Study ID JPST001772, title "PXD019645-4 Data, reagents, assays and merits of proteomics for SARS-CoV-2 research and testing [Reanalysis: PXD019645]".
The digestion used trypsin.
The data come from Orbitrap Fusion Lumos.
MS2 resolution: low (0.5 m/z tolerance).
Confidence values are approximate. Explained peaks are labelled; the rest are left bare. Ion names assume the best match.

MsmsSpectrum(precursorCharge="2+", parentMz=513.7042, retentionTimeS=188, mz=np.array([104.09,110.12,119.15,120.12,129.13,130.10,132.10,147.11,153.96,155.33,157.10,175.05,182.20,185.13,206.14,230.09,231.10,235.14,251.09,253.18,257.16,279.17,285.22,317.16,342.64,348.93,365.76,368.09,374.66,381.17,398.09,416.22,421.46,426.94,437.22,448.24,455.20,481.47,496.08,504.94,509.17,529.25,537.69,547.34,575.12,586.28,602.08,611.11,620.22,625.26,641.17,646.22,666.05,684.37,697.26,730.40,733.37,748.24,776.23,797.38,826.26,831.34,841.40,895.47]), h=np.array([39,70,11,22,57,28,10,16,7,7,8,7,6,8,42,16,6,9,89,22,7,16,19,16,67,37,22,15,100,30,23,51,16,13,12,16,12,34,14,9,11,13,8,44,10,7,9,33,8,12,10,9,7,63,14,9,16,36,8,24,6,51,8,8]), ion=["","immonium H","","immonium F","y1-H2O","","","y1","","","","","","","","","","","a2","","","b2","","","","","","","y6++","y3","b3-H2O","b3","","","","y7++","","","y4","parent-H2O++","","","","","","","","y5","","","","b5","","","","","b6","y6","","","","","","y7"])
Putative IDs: {"MFHDDSM(ox)K": "99%"}
Elemental formula: C42H63N11O15S2 | Precursor error: -0.8 ppm | Explained intensity: 43% | Bond coverage: 7 of 7 | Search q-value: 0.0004 | Order not fixed by the main ion series: none